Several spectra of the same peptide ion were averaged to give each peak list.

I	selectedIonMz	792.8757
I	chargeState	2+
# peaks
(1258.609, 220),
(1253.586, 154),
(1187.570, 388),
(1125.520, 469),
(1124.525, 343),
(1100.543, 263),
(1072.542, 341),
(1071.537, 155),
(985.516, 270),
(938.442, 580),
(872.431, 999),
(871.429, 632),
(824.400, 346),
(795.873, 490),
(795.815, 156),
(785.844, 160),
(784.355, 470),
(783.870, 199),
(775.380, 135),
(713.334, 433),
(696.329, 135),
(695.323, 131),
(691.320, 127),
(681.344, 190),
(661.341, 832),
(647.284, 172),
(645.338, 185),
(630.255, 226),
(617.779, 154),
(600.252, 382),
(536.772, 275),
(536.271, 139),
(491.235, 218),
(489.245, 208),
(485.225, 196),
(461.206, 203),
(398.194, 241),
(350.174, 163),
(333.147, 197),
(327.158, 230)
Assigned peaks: b3 (333.147) | b4 (461.206) | y5 (491.235) | y11-H2O^2 (617.779) | b5-NH3 (630.255) | b5 (647.284) | y7 (661.341) | prec-NH3^2 (784.355) | y8 (824.400) | y9 (938.442) | y10 (1124.525) | y10+i (1125.520)
Assignment: FGQQWNYGLEAGSK 90%
PTMs: none
Calculated monoisotopic mass: 1583.7369 Da
Intensity explained: 36%
Bonds covered: 6 of 13
Residues the ladder does not order: F1-Q3, G8-L9, E10-K14

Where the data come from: Sample source (organism): Zea mays. These are CID spectra.